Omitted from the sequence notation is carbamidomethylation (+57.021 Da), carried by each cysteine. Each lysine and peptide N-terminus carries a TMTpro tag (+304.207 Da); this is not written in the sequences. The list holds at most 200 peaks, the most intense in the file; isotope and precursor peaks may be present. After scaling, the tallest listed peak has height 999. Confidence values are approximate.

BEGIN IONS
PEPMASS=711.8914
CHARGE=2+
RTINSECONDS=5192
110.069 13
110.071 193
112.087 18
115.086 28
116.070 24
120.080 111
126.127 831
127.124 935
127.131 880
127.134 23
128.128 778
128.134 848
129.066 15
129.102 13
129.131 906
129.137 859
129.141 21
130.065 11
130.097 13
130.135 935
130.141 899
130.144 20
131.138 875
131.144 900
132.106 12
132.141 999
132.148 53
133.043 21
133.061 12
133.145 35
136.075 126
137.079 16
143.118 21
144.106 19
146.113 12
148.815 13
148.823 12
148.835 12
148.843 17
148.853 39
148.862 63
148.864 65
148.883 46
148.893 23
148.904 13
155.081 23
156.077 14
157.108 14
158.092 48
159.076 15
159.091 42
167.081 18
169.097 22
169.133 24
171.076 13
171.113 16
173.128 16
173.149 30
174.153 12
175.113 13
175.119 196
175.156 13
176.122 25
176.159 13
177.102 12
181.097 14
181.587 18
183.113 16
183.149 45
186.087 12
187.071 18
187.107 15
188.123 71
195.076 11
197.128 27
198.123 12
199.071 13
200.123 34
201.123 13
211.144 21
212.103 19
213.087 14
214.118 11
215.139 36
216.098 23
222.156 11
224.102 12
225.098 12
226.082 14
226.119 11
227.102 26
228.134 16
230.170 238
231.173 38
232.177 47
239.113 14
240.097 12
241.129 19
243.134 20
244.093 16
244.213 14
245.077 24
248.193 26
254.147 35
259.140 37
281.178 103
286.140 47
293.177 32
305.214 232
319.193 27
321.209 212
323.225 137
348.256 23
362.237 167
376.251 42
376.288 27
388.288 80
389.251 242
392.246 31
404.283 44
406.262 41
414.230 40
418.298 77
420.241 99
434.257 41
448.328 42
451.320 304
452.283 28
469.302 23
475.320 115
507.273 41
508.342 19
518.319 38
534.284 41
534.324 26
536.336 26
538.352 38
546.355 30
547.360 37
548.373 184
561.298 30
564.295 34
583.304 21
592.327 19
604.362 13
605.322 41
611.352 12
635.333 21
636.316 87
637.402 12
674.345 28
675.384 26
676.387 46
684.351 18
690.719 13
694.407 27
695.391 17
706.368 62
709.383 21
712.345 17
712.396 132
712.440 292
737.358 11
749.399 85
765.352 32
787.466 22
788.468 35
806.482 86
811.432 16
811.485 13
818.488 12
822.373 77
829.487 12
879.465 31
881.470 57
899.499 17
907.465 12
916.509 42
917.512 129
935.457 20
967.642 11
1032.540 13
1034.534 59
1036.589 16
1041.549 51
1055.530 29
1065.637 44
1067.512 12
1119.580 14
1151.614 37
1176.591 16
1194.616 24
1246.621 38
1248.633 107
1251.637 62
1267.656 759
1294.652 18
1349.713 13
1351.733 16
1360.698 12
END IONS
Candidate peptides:
1) SDELLGDLTR 90%
Modified residues: only the fixed ones; Mass error: -0.3 ppm; Backbone bonds with an ion: 7 of 9; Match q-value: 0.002; From protein: Pleckstrin homology-like domain family B member 2 (Phldb2, Q8K1N2); Location: 536-545; Organism: Mus musculus
Annotation:
immonium R-NH3 112.09
reporter ion 126.13
reporter ion 127.12
reporter ion 127.13
reporter ion 127.13
reporter ion 128.13
reporter ion 128.13
reporter ion 129.13
reporter ion 129.14
reporter ion 129.14
reporter ion 130.14
reporter ion 130.14
reporter ion 130.14
reporter ion 131.14
reporter ion 131.14
reporter ion 132.14
reporter ion 132.15
reporter ion 133.15
y1-H2O 157.11
y1-NH3 158.09
y1 175.12
y1 iso1 176.12
y2-NH3 259.14
intact tag 305.21
y3 389.25
b1 392.25
b2 507.27
y5 561.30
b3 636.32
b4 749.40
y7 787.47
y8 916.51
b7 1034.53

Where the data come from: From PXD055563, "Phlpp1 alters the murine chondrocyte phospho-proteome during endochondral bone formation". Taxon: Mus musculus. Digestion: trypsin. For these measurements the instrument was Orbitrap Fusion Lumos.